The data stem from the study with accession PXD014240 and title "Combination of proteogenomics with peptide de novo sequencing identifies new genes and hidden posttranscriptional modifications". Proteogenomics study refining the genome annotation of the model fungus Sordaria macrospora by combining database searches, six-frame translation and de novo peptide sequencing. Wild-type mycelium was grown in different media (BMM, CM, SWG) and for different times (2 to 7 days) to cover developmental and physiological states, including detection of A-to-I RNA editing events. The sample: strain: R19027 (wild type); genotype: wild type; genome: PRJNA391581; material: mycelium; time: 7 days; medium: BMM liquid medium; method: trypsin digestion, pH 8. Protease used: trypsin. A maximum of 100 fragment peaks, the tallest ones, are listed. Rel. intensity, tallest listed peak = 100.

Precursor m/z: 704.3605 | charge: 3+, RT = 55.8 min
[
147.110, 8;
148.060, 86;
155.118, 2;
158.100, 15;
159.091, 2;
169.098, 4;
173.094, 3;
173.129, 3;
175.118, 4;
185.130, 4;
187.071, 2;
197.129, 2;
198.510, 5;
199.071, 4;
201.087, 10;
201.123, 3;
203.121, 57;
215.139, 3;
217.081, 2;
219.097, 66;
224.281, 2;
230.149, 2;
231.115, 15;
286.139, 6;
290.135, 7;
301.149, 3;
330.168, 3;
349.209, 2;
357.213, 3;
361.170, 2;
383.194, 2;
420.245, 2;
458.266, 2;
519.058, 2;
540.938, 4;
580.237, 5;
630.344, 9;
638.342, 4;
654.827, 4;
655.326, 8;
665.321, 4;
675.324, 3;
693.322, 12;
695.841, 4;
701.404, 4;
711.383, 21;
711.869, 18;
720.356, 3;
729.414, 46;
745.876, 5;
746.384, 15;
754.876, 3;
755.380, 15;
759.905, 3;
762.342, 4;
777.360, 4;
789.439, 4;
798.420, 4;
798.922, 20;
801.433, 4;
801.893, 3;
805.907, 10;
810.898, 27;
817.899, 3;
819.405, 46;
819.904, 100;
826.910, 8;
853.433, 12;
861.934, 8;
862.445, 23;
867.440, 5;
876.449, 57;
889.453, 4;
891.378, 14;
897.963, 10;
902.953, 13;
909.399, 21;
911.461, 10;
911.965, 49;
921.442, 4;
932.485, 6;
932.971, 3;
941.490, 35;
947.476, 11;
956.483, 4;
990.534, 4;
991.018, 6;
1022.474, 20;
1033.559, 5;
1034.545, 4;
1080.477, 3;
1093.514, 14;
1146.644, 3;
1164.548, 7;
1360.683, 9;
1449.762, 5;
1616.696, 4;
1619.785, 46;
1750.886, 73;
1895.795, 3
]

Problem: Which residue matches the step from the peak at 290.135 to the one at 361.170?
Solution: With a residue mass of 71.037, alanine (A) matches the gap of 71.035.

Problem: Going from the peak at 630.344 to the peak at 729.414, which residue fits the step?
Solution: The separation is 99.070, consistent with valine (V) at residue mass 99.068.

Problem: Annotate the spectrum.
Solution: 148.060 is y1 | 173.094 is b3++ | 201.087 is y2-H2O | 219.097 is y2 | 230.149 is b2 | 290.135 is y3 | 330.168 is internal TDL | 361.170 is y4 | 458.266 is b4 | 580.237 is internal PEHSE | 630.344 is b6 | 654.827 is b12++ | 693.322 is internal PEHSEL | 729.414 is b7 | 745.876 is b14-H2O++ | 754.876 is b14++ | 810.898 is b15-NH3++ | 819.405 is b15++ | 867.440 is b16-NH3++ | 902.953 is b17-NH3++ | 911.461 is b17++ | 1619.785 is b15-H2O | 1750.886 is b16

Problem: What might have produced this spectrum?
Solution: KTDLTAVPEHSELSELAAAE (probable)